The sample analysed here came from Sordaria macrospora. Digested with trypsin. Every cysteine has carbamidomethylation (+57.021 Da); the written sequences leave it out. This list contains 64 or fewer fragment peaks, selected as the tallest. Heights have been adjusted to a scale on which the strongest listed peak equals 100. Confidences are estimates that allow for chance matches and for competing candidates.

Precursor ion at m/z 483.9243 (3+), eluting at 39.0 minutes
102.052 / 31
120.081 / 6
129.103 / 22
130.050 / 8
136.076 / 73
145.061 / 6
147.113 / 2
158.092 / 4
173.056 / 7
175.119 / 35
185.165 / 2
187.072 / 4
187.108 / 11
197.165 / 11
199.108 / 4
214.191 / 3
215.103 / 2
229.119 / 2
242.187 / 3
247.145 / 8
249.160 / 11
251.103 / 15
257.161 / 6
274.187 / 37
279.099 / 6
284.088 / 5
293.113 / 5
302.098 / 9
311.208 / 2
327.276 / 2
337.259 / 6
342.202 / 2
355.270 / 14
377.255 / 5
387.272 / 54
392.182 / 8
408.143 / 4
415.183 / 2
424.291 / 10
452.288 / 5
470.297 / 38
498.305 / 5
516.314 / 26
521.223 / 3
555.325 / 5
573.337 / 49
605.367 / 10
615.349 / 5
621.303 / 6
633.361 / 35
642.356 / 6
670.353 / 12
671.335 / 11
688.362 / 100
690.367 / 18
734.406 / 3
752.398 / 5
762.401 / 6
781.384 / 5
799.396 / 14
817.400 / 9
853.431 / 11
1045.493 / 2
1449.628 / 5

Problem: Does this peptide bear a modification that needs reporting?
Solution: Yes, specifically deamidation on N7.

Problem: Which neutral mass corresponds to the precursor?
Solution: The m/z less the proton mass (1.00728), all multiplied by 3, is 1448.751 Da.

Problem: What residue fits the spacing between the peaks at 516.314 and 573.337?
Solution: The spacing of 57.023 matches glycine (G), whose residue mass is 57.021.

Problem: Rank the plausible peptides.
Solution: {"KILDYEN[Deamidated]GEIVR": "99%"}

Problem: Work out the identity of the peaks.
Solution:
ion	m/z
y(1)	175.119
y(2)	274.187
y(3)	387.272
y(4)	516.314
y(5)	573.337
y(6)	688.362
y(7)	817.400
b(2)	242.187
b(3)	355.270
b(4)	470.297
b(5)	633.361
b(6)	762.401
y(1)-NH3	158.092
y(2)-NH3	257.161
y(4)-H2O	498.305
y(5)-H2O	555.325
y(6)-H2O	670.353
y(6)-NH3	671.335
y(7)-H2O	799.396
b(3)-H2O	337.259
b(4)-H2O	452.288
b(5)-H2O	615.349
b(9)-H2O	1045.493
a(2)	214.191
a(3)	327.276
a(5)	605.367
a(6)	734.406
int. N[Deamidated]G-CO	145.061
int. N[Deamidated]G	173.056
int. GE	187.072
int. LD	229.119
int. DY-CO	251.103
int. DY	279.099
int. EN[Deamidated]G-H2O	284.088
int. YE	293.113
int. EN[Deamidated]G	302.098
int. ILD	342.202
int. LDY	392.182
int. DYE	408.143
int. N[Deamidated]GEI	415.183
int. LDYE	521.223
immonium Y	136.076

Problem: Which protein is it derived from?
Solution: V-type proton ATPase subunit H (SMACR_04272, A0A8S9A232), residues 393 to 404.

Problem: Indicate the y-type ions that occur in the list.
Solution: y1, y2, y3, y4, y5, y6 and y7.